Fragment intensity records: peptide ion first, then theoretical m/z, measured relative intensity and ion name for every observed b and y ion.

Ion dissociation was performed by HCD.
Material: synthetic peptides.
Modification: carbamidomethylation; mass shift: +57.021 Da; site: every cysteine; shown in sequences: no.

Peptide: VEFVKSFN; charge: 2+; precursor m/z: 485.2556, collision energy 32
133.061 | 320 [y1+]
229.118 | 999 [b2+]
280.129 | 70 [y2+]
367.161 | 60 [y3+]
376.187 | 170 [b3+]
495.256 | 979 [y4+]
594.325 | 430 [y5+]
741.393 | 739 [y6+]
870.436 | 270 [y7+]

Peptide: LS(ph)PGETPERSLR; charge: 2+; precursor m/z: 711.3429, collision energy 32
175.119 | 150 [y1+]
288.203 | 20 [y2+]
375.235 | 30 [y3+]
379.219 | 20 [y6++]
429.743 | 180 [y7++]
494.265 | 20 [y8++]
531.336 | 60 [y4+]
571.302 | 999 [y10++]
654.801 | 10 [y11++]
757.432 | 40 [y6+]
858.479 | 40 [y7+]
1044.543 | 20 [y9+]

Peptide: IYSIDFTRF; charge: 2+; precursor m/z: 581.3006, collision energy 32
166.086 | 20 [y1+]
277.155 | 180 [b2+]
322.187 | 20 [y2+]
364.187 | 70 [b3+]
423.235 | 50 [y3+]
570.303 | 230 [y4+]
685.330 | 320 [y5+]
798.414 | 160 [y6+]
885.446 | 999 [y7+]
1048.510 | 240 [y8+]

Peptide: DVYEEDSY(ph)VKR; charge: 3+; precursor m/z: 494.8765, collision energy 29
175.119 | 160 [y1+]
215.103 | 270 [b2+]
303.214 | 70 [y2+]
366.676 | 120 [y5++]
402.282 | 60 [y3+]
424.189 | 130 [y6++]
488.710 | 280 [y7++]
553.232 | 320 [y8++]
634.763 | 999 [y9++]
645.312 | 80 [y4+]
732.344 | 230 [y5+]
847.371 | 330 [y6+]
976.414 | 400 [y7+]
1105.456 | 80 [y8+]

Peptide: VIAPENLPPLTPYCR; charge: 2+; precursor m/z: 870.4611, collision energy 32
175.119 | 60 [y1+]
213.160 | 120 [b2+]
284.197 | 30 [b3+]
502.255 | 160 [y8++]
595.266 | 140 [y4+]
624.335 | 30 [b6+]
696.313 | 60 [y5+]
728.866 | 20 [y12++]
737.419 | 40 [b7+]
764.385 | 10 [y13++]
809.397 | 10 [y6+]
906.450 | 120 [y7+]
1003.503 | 999 [y8+]
1116.587 | 50 [y9+]
1230.630 | 50 [y10+]
1359.673 | 20 [y11+]
1456.725 | 80 [y12+]
1527.762 | 20 [y13+]

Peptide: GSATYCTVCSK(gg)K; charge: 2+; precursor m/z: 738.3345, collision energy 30
145.061 | 50 [b2+]
147.113 | 100 [y1+]
216.098 | 50 [b3+]
317.146 | 290 [b4+]
389.251 | 130 [y2+]
476.283 | 270 [y3+]
480.209 | 70 [b5+]
498.734 | 90 [y7++]
580.265 | 150 [y8++]
630.789 | 140 [y9++]
636.313 | 579 [y4+]
640.240 | 30 [b6+]
666.308 | 100 [y10++]
709.824 | 40 [y11++]
735.382 | 300 [y5+]
836.429 | 579 [y6+]
996.460 | 999 [y7+]
1159.523 | 490 [y8+]
1260.571 | 150 [y9+]

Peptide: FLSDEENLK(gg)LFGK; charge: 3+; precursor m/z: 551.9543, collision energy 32
147.113 | 450 [y1+]
204.134 | 999 [y2+]
261.160 | 619 [b2+]
348.192 | 70 [b3+]
351.203 | 909 [y3+]
463.219 | 100 [b4+]
464.287 | 919 [y4+]
596.322 | 80 [y9++]
653.836 | 90 [y10++]
697.352 | 390 [y11++]
706.425 | 919 [y5+]
753.894 | 170 [y12++]
754.375 | 90 [b12++]
819.509 | 310 [y6+]
933.552 | 609 [y7+]
1062.594 | 330 [y8+]
1190.569 | 90 [b9+]
1191.637 | 210 [y9+]

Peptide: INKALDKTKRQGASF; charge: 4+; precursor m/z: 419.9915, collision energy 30
166.086 | 999 [y1+]
228.134 | 160 [b2+]
253.118 | 180 [y2+]
338.210 | 20 [b9+++]
356.229 | 20 [b3+]
390.244 | 10 [b10+++]
397.219 | 20 [y7++]
427.266 | 80 [b4+]
441.246 | 10 [y12+++]
447.743 | 30 [y8++]
451.937 | 70 [b12+++]
475.616 | 160 [b13+++]
483.944 | 140 [y13+++]
504.627 | 340 [b14+++]
511.791 | 130 [y9++]
521.958 | 260 [y14+++]
569.304 | 130 [y10++]
625.846 | 140 [y11++]
655.377 | 40 [b6+]
661.365 | 340 [y12++]
665.337 | 40 [y6+]
677.402 | 40 [b12++]
712.920 | 30 [b13++]
725.412 | 40 [y13++]
793.432 | 20 [y7+]
894.479 | 30 [y8+]

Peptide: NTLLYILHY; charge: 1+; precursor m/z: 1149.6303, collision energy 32
216.098 | 320 [b2+]
319.140 | 999 [y2+]
329.182 | 689 [b3+]
432.224 | 430 [y3+]
442.266 | 819 [b4+]
545.308 | 160 [y4+]
605.329 | 539 [b5+]
708.372 | 120 [y5+]
718.413 | 210 [b6+]
821.456 | 50 [y6+]
968.556 | 90 [b8+]